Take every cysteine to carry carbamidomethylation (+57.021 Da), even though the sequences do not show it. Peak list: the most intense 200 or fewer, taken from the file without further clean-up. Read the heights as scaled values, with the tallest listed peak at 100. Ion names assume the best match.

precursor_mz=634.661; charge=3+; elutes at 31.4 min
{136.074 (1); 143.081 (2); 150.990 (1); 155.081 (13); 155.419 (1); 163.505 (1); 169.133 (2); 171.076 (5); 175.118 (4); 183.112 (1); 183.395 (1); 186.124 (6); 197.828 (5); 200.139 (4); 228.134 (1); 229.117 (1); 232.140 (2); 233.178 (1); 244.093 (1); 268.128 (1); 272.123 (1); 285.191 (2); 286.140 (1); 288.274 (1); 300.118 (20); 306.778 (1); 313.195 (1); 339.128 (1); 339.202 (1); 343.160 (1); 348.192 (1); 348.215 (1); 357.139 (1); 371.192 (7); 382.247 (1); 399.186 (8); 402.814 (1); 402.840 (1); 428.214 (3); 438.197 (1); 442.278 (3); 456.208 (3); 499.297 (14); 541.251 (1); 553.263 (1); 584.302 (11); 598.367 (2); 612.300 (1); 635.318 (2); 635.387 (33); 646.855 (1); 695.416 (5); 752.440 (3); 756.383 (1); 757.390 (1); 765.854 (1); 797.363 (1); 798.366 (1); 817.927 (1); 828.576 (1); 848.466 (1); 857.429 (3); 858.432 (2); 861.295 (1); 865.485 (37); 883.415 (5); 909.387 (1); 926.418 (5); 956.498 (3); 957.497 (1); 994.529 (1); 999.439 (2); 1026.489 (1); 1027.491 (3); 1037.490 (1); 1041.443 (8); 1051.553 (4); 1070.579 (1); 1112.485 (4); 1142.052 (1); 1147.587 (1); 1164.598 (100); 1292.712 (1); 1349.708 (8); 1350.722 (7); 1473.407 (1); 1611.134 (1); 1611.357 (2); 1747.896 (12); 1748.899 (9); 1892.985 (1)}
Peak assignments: 175.118 y1, 232.140 y2, 442.278 y4, 499.297 y5, 598.367 y6, 695.416 y7, 348.215 y7++, 752.440 y8, 865.485 y9, 994.529 y10, 1051.553 y11, 1164.598 y12, 646.855 y13++, 1349.708 y14, 817.927 y17++, 1747.896 y18, 155.081 b2, 268.128 b3, 553.263 b6, 1037.490 b11, 848.466 y9-NH3, 143.081 int(P(+15.99)G-CO), 171.076 int(P(+15.99)G), 186.124 int(GK), 229.117 int(EV), 285.191 int(VGK), 286.140 int(GEV), 300.118 int(P(+15.99)GE), 343.160 int(GEVG), 357.139 int(GEP(+15.99)G), 399.186 int(P(+15.99)GEV), 428.214 int(KP(+15.99)GE), 456.208 int(P(+15.99)GEVG), 584.302 int(P(+15.99)GEVGK), 1350.722 y14 isotope, 1748.899 y18 isotope
Ranking:
- GPP(+15.99)GEVGKP(+15.99)GEP(+15.99)GPVGPIGR - 55%
Measured neutral mass: 1900.961 Da

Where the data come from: Organism(s): Schistosoma mansoni. Recorded for this sample: material: esophageal fragment of adult worm; time: adult, 45 days after mouse infection. Proteins were subjected to digestion with trypsin. Data were collected on Q Exactive HF.